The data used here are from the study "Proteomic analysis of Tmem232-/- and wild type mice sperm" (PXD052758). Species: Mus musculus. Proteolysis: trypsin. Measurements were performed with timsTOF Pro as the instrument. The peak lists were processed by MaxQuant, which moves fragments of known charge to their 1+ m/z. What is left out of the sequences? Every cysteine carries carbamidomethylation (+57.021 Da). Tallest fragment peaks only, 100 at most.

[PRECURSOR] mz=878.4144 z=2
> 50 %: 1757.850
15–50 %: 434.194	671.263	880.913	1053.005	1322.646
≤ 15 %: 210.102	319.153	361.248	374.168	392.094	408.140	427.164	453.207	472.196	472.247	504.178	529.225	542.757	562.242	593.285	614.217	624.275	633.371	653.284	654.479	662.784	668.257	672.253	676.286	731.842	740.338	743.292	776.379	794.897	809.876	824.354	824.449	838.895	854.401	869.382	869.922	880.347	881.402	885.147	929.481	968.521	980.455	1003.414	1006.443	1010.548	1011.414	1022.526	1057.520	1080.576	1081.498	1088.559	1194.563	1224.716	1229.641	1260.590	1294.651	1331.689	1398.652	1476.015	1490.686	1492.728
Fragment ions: none
Best match: none found